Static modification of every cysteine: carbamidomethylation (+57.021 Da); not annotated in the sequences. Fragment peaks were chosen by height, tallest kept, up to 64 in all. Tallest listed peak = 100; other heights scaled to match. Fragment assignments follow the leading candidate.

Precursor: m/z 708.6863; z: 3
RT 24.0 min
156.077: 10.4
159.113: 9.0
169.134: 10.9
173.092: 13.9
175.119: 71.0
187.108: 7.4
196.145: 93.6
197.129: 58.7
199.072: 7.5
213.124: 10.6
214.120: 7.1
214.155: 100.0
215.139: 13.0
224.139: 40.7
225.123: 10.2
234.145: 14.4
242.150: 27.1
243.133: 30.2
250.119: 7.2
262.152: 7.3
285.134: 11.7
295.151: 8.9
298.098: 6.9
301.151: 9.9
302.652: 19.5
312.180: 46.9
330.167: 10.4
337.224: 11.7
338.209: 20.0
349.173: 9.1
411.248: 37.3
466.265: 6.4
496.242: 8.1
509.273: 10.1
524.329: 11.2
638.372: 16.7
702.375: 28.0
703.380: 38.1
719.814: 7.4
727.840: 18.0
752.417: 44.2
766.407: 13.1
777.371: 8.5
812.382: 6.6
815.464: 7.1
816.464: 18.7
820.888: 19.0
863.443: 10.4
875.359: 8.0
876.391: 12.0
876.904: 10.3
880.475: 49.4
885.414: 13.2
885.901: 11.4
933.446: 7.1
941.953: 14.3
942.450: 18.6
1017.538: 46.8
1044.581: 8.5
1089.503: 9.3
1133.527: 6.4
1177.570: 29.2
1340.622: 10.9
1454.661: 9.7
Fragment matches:
| m/z | ion |
|---|---|
| 175.119 | y1 |
| 312.180 | y2 |
| 411.248 | y3 |
| 524.329 | y4 |
| 638.372 | y5 |
| 752.417 | y6 |
| 880.475 | y7 |
| 1017.538 | y8 |
| 509.273 | y8²⁺ |
| 1177.570 | y9 |
| 1340.622 | y10 |
| 1454.661 | y11 |
| 727.840 | y11²⁺ |
| 777.371 | y12²⁺ |
| 820.888 | y13²⁺ |
| 885.414 | y14²⁺ |
| 941.953 | y15²⁺ |
| 242.150 | b2 |
| 295.151 | y2-NH3 |
| 863.443 | y7-NH3 |
| 812.382 | y13-NH3²⁺ |
| 876.391 | y14-H2O²⁺ |
| 876.904 | y14-NH3²⁺ |
| 933.446 | y15-NH3²⁺ |
| 224.139 | b2-H2O |
| 225.123 | b2-NH3 |
| 337.224 | b3-H2O |
| 338.209 | b3-NH3 |
| 466.265 | b4-H2O |
| 766.407 | b7-H2O |
| 1089.503 | b9-H2O |
| 214.155 | a2 |
| 159.113 | internal SV-CO |
| 187.108 | internal SV |
| 214.120 | internal VN |
| 215.139 | internal LE-CO |
| 243.133 | internal LE |
| 298.098 | internal CH |
| 301.151 | internal SVN |
| 330.167 | internal LES |
| 942.450 | y15²⁺ 13C |
Sequence: QILESVNYCHQNNIVHR
Probability correct: 99%
Alternative assignments: none in contention
Calculated mass: 2123.0331 Da; Mass error: +1.9 ppm; Protein match: calcium/calmodulin-dependent protein kinase (A0A068Y1E8); Location: 118-134; Organism: Echinococcus multilocularis; Observed mass: 2123.037 Da

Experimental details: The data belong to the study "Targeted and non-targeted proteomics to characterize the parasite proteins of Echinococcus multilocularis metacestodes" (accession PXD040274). The specimen is from Echinococcus multilocularis. The protease used was trypsin. Spectra were acquired by HCD fragmentation.